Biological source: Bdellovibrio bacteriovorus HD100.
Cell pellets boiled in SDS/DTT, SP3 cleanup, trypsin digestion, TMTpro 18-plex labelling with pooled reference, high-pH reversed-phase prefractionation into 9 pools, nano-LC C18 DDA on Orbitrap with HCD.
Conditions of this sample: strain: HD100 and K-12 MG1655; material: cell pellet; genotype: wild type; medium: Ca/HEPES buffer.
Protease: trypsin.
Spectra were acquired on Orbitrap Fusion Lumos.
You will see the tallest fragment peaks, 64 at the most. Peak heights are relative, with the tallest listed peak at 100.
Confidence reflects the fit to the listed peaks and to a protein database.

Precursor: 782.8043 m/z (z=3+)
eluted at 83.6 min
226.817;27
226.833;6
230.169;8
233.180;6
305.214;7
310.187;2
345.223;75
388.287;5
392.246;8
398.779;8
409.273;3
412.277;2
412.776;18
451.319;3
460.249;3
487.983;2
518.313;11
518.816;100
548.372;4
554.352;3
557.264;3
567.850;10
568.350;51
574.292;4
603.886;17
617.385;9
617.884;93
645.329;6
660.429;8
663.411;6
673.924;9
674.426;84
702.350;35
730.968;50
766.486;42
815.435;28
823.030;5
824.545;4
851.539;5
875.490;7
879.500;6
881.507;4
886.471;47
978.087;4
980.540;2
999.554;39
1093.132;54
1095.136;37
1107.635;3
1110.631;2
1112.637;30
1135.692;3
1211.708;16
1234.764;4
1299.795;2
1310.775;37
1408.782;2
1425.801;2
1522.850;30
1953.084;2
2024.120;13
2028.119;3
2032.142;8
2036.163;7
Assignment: (tmtpro)-SK(tmtpro)PDVVLLALGANDGLR
ID confidence: 99%
Lower-ranked matches: none in contention
Molecular formula: C92[13C]14H182N24[15N]4O30
Protein: Lipase/acylhydrolase domain protein (Bd0340, Q6MQW3)
Protein positions: 82-98
Organism: Bdellovibrio bacteriovorus
Order not fixed by the main ion series: G15-R17
Peaks accounted for: y3 (345.223), y4 (460.249), y5 (574.292), y6 (645.329), y7 (702.350), y8 (815.435), y9 (886.471), y10 (999.554), y11 (1112.637), y12 (1211.708), y13 (1310.775), y14 (1425.801), y15 (1522.850), y16++ (978.087), b1 (392.246), b2 (824.545), b2++ (412.776), b4++ (518.816), b5 (1135.692), b5++ (568.350), b6 (1234.764), b6++ (617.884), b7++ (674.426), b8++ (730.968), b9++ (766.486), b10++ (823.030), b11++ (851.539), y5-NH3 (557.264), y14-NH3 (1408.782), intact tag (305.214)